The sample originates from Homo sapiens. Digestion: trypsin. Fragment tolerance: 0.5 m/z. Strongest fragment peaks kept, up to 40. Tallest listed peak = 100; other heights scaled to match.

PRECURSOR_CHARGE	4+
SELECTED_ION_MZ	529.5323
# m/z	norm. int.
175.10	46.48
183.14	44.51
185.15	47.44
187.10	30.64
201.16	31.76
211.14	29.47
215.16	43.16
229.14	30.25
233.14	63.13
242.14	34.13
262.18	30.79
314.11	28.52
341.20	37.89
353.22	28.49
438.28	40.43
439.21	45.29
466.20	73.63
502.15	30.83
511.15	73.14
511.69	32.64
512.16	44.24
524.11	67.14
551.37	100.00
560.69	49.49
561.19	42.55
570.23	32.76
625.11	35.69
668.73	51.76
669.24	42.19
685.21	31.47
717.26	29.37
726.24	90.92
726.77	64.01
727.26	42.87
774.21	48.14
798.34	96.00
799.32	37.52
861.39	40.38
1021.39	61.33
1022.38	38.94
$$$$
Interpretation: LKVPIIDSEVC[+57.0215]SHLYWR
ID confidence: high, 99%
Modified residues: carbamidomethylation on C11 | Chemical formula: C97H151N25O26S | Explained intensity: 40% | Organism: Homo sapiens | Order taken from the database: L1-K2, S12-L14, Y15-W16
What each peak is:
- 551.37: b5
- 726.24: y11++
- 524.11: y3
- 1021.39: y7
- 668.73: y10++
- 560.69: y8++
- 175.10: y1
- 438.28: b4
- 861.39: y6
- 1022.38: y7 isotope
- 341.20: b3
- 625.11: y9++
- 242.14: b2
- 211.14: b4-H2O++ or b4-NH3++
- 717.26: y11-H2O++